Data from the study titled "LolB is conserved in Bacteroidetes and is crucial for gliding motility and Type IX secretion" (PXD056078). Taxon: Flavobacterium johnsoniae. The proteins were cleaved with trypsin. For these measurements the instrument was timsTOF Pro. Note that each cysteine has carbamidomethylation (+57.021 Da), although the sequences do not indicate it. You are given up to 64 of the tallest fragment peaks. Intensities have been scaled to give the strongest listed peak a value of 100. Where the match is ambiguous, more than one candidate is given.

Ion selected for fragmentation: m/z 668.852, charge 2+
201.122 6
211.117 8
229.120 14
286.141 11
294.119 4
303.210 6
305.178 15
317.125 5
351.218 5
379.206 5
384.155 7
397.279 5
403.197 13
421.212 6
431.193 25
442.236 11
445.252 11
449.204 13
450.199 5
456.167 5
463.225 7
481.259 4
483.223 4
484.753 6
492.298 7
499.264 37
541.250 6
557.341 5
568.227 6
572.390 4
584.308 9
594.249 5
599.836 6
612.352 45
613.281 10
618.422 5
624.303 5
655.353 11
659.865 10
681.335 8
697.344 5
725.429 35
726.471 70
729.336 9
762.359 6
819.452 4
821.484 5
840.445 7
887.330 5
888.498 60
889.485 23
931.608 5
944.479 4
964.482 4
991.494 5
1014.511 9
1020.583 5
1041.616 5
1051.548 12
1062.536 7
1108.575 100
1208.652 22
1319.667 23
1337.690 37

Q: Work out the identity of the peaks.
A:
- 305.178: y(3)
- 442.236: y(4)
- 499.264: y(5)
- 612.352: y(6)
- 725.429: y(7)
- 888.498: y(8)
- 1051.548: y(9)
- 1108.575: y(10)
- 229.120: b(2)
- 286.141: b(3)
- 449.204: b(4)
- 481.259: y(5)-H2O
- 431.193: b(4)-H2O
- 594.249: b(5)-H2O
- 1014.511: b(9)-H2O
- 201.122: a(2)
- 421.212: a(4)
- 384.155: internal-GYY
- 483.223: internal-VGYY

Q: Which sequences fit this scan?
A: EVGYYIIGHASK - very strong

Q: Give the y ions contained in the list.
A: y3, y4, y5, y6, y7, y8, y9 and y10.

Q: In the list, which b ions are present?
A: b2, b3 and b4.

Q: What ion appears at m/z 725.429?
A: m/z 725.429 is assigned as y(7), that is, the last 7 residues (IIGHASK), charge 1+.